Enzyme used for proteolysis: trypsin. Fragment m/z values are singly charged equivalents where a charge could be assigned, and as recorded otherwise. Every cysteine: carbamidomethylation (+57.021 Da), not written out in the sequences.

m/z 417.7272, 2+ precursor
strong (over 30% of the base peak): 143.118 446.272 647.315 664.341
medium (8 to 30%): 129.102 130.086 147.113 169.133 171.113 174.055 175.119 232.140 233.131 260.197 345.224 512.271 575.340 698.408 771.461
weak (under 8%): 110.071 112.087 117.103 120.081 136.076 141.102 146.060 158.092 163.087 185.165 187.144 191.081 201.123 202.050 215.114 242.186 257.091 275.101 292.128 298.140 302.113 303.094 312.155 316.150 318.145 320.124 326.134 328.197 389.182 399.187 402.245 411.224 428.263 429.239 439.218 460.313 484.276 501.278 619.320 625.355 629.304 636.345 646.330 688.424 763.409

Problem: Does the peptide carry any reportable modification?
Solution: Yes. On the peptide: dioxidation on W3.

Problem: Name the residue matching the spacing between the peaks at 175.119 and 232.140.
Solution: Here the gap is 57.021, a match for glycine (G) with its residue mass of 57.021.

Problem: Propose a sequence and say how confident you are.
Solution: AVW(diox)TLGR
ID confidence: 0.90

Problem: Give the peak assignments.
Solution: [(112.087, "imm(R-NH3)"), (143.118, "a2"), (158.092, "y1-NH3"), (171.113, "b2"), (175.119, "y1"), (215.114, "y2-NH3"), (232.140, "y2"), (292.128, "int. W(diox)T-CO"), (302.113, "int. W(diox)T-H2O"), (318.145, "int. VW(diox)"), (320.124, "int. W(diox)T"), (328.197, "y3-NH3"), (345.224, "y3"), (389.182, "b3"), (428.263, "y4-H2O"), (446.272, "y4"), (646.330, "y5-H2O"), (647.315, "y5-NH3"), (664.341, "y5"), (763.409, "y6")]

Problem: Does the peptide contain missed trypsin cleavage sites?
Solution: None were missed.

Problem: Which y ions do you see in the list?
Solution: y1, y2, y3, y4, y5 and y6.

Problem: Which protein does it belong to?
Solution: Uncharacterized protein LOC118269754 (LOC118269754, A0A9R0D5M1, Spodoptera frugiperda), residues 234 to 240 (other genes whose proteins hold it: 1).

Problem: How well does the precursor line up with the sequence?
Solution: The calculated value is m/z 417.7271, and the resulting error is +0.4 ppm.